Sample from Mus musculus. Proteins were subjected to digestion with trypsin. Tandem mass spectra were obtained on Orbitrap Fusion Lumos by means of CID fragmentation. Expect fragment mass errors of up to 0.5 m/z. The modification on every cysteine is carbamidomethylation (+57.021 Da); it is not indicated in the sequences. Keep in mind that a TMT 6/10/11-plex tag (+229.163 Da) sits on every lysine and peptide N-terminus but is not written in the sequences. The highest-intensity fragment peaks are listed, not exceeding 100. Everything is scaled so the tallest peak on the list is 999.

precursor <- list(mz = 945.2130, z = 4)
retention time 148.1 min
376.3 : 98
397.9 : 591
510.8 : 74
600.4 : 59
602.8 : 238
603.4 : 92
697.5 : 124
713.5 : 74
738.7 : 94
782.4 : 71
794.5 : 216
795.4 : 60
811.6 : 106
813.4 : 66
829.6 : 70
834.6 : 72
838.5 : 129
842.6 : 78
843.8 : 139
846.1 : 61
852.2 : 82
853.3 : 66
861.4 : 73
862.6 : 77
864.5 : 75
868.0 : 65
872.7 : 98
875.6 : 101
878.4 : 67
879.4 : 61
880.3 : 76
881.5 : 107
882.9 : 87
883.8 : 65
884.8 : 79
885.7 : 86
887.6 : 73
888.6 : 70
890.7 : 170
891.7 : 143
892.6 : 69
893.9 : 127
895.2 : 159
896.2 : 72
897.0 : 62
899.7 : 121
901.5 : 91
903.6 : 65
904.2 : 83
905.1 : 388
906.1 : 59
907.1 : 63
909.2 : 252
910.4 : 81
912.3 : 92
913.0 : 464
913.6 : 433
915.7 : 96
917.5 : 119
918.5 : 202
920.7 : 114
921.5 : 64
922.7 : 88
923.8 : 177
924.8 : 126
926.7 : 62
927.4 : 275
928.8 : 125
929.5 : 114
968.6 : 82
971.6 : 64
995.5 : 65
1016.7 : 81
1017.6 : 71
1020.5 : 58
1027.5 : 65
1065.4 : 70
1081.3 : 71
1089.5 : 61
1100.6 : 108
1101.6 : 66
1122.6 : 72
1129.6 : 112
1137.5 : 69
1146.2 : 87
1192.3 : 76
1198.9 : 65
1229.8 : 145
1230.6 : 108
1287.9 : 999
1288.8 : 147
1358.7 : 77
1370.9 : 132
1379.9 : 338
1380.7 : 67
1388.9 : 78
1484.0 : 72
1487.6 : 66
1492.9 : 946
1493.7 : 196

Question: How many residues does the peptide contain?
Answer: Residues: 28.

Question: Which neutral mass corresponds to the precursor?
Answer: 3776.823 Da, the result of (m/z minus 1.00728) times 4.

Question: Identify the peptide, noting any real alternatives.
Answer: ELLQEEEEEEEEEDILSRDPSPEPPSHK (prob. 99%)

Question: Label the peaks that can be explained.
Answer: 376.3 -> y1+; 600.4 -> y3+; 697.5 -> y4+; 794.5 -> y5+; 397.9 -> y5++; 923.8 -> y6+; 738.7 -> y11++; 895.2 -> y14++; 1146.2 -> y18++; 713.5 -> b4+; 842.6 -> b5+; 971.6 -> b6+; 1100.6 -> b7+; 1229.8 -> b8+; 1358.7 -> b9+; 1287.9 -> b19++; 1379.9 -> b21++; 1492.9 -> b23++; 1370.9 -> b21-H2O++; 795.4 -> y5+ M+1; 924.8 -> y6+ M+1; 1101.6 -> b7+ M+1

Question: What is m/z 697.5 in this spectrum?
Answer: The peak at m/z 697.5 is y4+: the last 4 residues (PSHK), charge 1+.

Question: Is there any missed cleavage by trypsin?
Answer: 1, namely after R18.